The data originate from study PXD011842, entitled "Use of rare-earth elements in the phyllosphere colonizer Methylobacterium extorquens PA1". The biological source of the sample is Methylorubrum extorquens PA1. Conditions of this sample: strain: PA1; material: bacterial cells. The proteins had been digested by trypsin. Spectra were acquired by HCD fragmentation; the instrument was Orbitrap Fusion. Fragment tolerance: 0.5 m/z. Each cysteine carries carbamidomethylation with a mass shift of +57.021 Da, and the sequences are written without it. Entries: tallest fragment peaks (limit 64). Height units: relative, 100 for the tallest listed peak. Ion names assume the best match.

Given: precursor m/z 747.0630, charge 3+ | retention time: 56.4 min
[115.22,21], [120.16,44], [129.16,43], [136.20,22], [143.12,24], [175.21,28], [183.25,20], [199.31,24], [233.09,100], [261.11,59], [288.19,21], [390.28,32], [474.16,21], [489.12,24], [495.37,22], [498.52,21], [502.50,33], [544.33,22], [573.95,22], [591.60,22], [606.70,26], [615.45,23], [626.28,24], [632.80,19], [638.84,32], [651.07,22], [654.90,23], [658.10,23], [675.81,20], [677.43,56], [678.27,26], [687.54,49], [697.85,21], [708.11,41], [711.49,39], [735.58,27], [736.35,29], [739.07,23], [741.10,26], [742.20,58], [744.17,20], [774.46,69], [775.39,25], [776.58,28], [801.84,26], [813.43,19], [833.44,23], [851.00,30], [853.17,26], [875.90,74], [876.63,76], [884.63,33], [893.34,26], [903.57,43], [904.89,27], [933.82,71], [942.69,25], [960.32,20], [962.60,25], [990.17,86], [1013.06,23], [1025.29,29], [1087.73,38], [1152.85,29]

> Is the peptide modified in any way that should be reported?
No modification to report.

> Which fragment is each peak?
immonium F	120.16
y1	175.21
a2	233.09
b2	261.11
y4	390.28
y11^2	544.33
y7	677.43
y7+i	678.27
b6	687.54
y8	776.58
y17^2	875.90
y18^2	933.82
y19^2	990.17
y11	1087.73
b10	1152.85

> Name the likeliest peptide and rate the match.
#1 FLLDPTAKHEPTLVTADASGR - 99%

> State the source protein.
Sugar phosphate isomerase/epimerase (KEC54_15115, A0AAX3WA49), residues 74 to 94; the same sequence is also encoded elsewhere (other genes: 2).

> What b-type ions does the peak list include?
b2, b6 and b10.

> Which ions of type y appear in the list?
y1, y4, y7, y8, y11, y17, y18 and y19.

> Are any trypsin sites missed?
Missed after K8; count 1.